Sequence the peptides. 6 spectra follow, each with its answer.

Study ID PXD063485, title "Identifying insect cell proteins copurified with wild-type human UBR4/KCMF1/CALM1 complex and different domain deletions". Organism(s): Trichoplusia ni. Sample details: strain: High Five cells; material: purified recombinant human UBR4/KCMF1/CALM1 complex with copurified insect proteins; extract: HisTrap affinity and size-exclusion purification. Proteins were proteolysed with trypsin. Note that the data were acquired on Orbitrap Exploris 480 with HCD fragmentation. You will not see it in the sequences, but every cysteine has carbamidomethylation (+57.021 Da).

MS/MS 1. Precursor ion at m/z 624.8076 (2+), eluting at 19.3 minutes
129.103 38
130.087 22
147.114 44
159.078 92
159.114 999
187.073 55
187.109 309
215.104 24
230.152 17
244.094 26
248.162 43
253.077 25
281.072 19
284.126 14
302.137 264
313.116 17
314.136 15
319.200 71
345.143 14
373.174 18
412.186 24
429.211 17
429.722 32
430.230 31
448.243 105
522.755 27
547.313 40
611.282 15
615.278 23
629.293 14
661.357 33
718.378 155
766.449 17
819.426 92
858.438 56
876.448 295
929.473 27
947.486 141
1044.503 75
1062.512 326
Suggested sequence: SVDAGTGNVEATK
Reliability: 0.99
Could also be: none found
Mods: none
Species: Trichoplusia ni
Peak identities:
129.103 38 y1-H2O
130.087 22 y1-NH3
147.114 44 y1
159.078 92 int. GT
159.114 999 a2
187.073 55 int. DA
187.109 309 b2
215.104 24 int. VD
230.152 17 y2-H2O
244.094 26 int. DAG
248.162 43 y2
253.077 25 ?
281.072 19 ?
284.126 14 b3-H2O
302.137 264 b3
313.116 17 ?
314.136 15 ?
319.200 71 y3
345.143 14 int. DAGT
373.174 18 b4
412.186 24 b5-H2O
429.211 17 ?
429.722 32 y9-H2O++
430.230 31 y4-H2O
448.243 105 y4
522.755 27 y11-H2O++
547.313 40 y5
611.282 15 ?
615.278 23 ?
629.293 14 ?
661.357 33 y6
718.378 155 y7
766.449 17 ?
819.426 92 y8
858.438 56 y9-H2O
876.448 295 y9
929.473 27 y10-H2O
947.486 141 y10
1044.503 75 y11-H2O
1062.512 326 y11

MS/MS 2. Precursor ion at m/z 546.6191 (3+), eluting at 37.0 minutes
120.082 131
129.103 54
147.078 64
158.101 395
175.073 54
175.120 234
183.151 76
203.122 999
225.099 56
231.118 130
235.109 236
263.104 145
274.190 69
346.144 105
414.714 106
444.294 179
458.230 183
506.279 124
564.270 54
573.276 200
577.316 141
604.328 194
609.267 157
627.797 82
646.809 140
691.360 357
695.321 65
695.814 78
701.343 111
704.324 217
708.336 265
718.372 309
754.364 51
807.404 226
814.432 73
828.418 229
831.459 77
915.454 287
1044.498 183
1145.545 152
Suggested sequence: LNDHEVVINCGIVR
Reliability: 0.99
Could also be: none found
Mods: only the fixed ones
Species: Trichoplusia ni
Peak identities:
120.082 131 ?
129.103 54 ?
147.078 64 ?
158.101 395 ?
175.073 54 ?
175.120 234 y1
183.151 76 ?
203.122 999 ?
225.099 56 ?
231.118 130 ?
235.109 236 ?
263.104 145 ?
274.190 69 y2
346.144 105 ?
414.714 106 ?
444.294 179 y4
458.230 183 ?
506.279 124 ?
564.270 54 ?
573.276 200 ?
577.316 141 ?
604.328 194 y5
609.267 157 b5
627.797 82 ?
646.809 140 ?
691.360 357 ?
695.321 65 ?
695.814 78 ?
701.343 111 y6-NH3
704.324 217 ?
708.336 265 b6
718.372 309 y6
754.364 51 ?
807.404 226 b7
814.432 73 y7-NH3
828.418 229 ?
831.459 77 y7
915.454 287 ?
1044.498 183 ?
1145.545 152 ?

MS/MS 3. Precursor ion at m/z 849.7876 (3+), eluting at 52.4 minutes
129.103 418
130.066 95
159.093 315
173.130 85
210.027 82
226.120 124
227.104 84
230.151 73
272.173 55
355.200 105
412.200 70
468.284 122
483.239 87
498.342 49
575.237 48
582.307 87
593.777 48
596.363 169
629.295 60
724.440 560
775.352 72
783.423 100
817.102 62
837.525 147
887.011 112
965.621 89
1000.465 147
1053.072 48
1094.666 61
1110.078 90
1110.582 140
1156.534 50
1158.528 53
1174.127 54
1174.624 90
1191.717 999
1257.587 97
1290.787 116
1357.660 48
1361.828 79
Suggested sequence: VTKDDSEPQWAVPEKLPEIIPR
Reliability: 0.99
Could also be: none found
Mods: none
Species: Trichoplusia ni
Peak identities:
129.103 418 ?
130.066 95 ?
159.093 315 W immonium
173.130 85 a2
210.027 82 ?
226.120 124 int. PQ
227.104 84 int. EP
230.151 73 int. TK
272.173 55 y2
355.200 105 int. PEK
412.200 70 int. PQW
468.284 122 int. PEKL
483.239 87 int. PQWA
498.342 49 y4
575.237 48 ?
582.307 87 int. PQWAV
593.777 48 b10++
596.363 169 y10++
629.295 60 b11++
724.440 560 y6
775.352 72 b7
783.423 100 ?
817.102 62 ?
837.525 147 y7
887.011 112 y15++
965.621 89 y8
1000.465 147 b9
1053.072 48 ?
1094.666 61 y9
1110.078 90 y19++
1110.582 140 y19++ M+1
1156.534 50 ?
1158.528 53 ?
1174.127 54 y20++
1174.624 90 y20++ M+1
1191.717 999 y10
1257.587 97 b11
1290.787 116 y11
1357.660 48 ?
1361.828 79 y12

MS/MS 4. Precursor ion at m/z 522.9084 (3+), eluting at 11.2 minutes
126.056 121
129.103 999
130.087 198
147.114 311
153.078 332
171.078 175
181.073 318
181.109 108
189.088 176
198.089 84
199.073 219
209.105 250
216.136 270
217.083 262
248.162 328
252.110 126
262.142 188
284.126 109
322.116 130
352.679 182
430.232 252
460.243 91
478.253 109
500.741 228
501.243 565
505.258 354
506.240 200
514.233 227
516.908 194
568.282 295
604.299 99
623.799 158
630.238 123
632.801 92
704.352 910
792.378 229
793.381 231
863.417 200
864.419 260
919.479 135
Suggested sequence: QSSESESKPETETK
Reliability: 0.99
Could also be: none found
Mods: none
Species: Trichoplusia ni
Peak identities:
126.056 121 ?
129.103 999 y1-H2O
130.087 198 y1-NH3
147.114 311 y1
153.078 332 ?
171.078 175 ?
181.073 318 ?
181.109 108 ?
189.088 176 ?
198.089 84 b2-H2O
199.073 219 b2-NH3
209.105 250 ?
216.136 270 ?
217.083 262 ?
248.162 328 y2
252.110 126 ?
262.142 188 ?
284.126 109 ?
322.116 130 ?
352.679 182 y6++
430.232 252 ?
460.243 91 y8++
478.253 109 y4
500.741 228 ?
501.243 565 ?
505.258 354 ?
506.240 200 ?
514.233 227 ?
516.908 194 prec-H2O+++
568.282 295 y10++
604.299 99 ?
623.799 158 y11-H2O++
630.238 123 b6-H2O
632.801 92 y11++
704.352 910 y6
792.378 229 ?
793.381 231 ?
863.417 200 ?
864.419 260 ?
919.479 135 y8

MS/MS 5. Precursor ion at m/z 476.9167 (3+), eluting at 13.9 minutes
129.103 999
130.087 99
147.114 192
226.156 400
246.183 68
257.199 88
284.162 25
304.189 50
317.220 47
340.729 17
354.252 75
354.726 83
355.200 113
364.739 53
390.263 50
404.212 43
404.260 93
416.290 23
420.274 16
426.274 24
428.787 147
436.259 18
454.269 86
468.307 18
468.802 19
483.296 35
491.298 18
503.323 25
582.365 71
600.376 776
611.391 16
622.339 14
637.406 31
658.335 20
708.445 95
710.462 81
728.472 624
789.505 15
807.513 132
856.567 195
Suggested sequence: IIRDHGDMTSRK
Reliability: 0.90
Could also be: none found
Mods: none
Species: Trichoplusia ni
Peak identities:
129.103 999 y1-H2O
130.087 99 y1-NH3
147.114 192 y1
226.156 400 ?
246.183 68 ?
257.199 88 ?
284.162 25 ?
304.189 50 ?
317.220 47 ?
340.729 17 ?
354.252 75 ?
354.726 83 ?
355.200 113 ?
364.739 53 ?
390.263 50 ?
404.212 43 b7++
404.260 93 ?
416.290 23 ?
420.274 16 ?
426.274 24 ?
428.787 147 ?
436.259 18 ?
454.269 86 ?
468.307 18 ?
468.802 19 ?
483.296 35 ?
491.298 18 y4
503.323 25 ?
582.365 71 ?
600.376 776 ?
611.391 16 ?
622.339 14 y5
637.406 31 ?
658.335 20 y11++
708.445 95 ?
710.462 81 ?
728.472 624 ?
789.505 15 ?
807.513 132 ?
856.567 195 ?

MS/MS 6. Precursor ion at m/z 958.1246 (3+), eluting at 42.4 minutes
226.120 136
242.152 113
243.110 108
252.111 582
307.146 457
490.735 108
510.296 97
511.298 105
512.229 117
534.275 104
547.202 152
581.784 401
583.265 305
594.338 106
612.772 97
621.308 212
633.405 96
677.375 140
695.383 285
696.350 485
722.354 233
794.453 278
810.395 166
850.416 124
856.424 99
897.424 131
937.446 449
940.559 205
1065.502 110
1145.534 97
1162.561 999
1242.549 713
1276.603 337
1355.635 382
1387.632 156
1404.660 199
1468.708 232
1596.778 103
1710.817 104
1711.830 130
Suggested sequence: HNPYAINSTEDLLQNPQSQTSNICK
Reliability: 0.99
Could also be: none found
Mods: only the fixed ones
Species: Trichoplusia ni
Peak identities:
226.120 136 int. PQ
242.152 113 int. LQ
243.110 108 int. QN
252.111 582 b2
307.146 457 y2
490.735 108 b9-H2O++
510.296 97 ?
511.298 105 ?
512.229 117 b4
534.275 104 y4
547.202 152 ?
581.784 401 y10++
583.265 305 b5
594.338 106 ?
612.772 97 b11-H2O++
621.308 212 y5
633.405 96 ?
677.375 140 ?
695.383 285 ?
696.350 485 b6
722.354 233 y6
794.453 278 ?
810.395 166 b7
850.416 124 y7
856.424 99 ?
897.424 131 b8
937.446 449 y8
940.559 205 ?
1065.502 110 y9
1145.534 97 y10-NH3
1162.561 999 y10
1242.549 713 b11
1276.603 337 y11
1355.635 382 b12
1387.632 156 y12-NH3
1404.660 199 y12
1468.708 232 b13
1596.778 103 b14
1710.817 104 b15
1711.830 130 b15 M+1